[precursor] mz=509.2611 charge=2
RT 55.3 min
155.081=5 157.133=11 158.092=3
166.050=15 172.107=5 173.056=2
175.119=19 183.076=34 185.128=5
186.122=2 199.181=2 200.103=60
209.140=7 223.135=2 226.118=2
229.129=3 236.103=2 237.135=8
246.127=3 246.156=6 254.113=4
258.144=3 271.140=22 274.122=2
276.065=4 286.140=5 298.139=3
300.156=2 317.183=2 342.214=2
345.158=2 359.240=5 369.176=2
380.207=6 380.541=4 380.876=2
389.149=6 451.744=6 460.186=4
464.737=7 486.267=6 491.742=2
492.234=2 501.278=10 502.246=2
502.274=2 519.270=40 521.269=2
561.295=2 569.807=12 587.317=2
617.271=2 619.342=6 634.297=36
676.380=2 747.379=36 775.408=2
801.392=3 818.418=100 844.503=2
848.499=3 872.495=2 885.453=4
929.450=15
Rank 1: AQALDC(cam)LAR
How sure: secure, 99%
Alternatives: none close
Modified residues: carbamidomethylation on C6
Chemical formula: C41H72N14O14S
Calculated monoisotopic mass: 1016.5073 Da
Precursor mass error: +0.3 ppm
Share of listed intensity explained: 76%
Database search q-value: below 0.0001
Protein match: Manganese ABC transporter, ATP-binding protein (sitB, Q5LN47)
Stretches of unproven order: A1-Q2
Peak identities: 157.133 is int. AL-CO; 158.092 is y1-NH3+; 172.107 is a2+; 175.119 is y1+; 183.076 is b2-NH3+; 185.128 is int. AL; 200.103 is b2+; 229.129 is y2-NH3+; 246.127 is int. C(cam)L-CO; 246.156 is y2+; 254.113 is b3-NH3+; 271.140 is b3+; 274.122 is int. C(cam)L; 276.065 is int. DC(cam); 300.156 is int. ALD; 342.214 is y3-NH3+; 345.158 is int. C(cam)LA; 359.240 is y3+; 389.149 is int. LDC(cam); 460.186 is int. ALDC(cam); 464.737 is y8-H2O++; 502.246 is y4-NH3+; 519.270 is y4+; 617.271 is y5-NH3+; 634.297 is y5+; 747.379 is y6+; 801.392 is y7-NH3+; 818.418 is y7+; 929.450 is y8-NH3+

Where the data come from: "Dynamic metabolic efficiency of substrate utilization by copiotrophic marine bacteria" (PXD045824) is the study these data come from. Species listed for the study: Alteromonas macleodii and Ruegeria pomeroyi DSS-3. Experimental condition: strain: DSS-3; material: cells; medium: glucose + acetate. Digestion protease: trypsin. The experiment used Orbitrap Fusion as its mass spectrometer.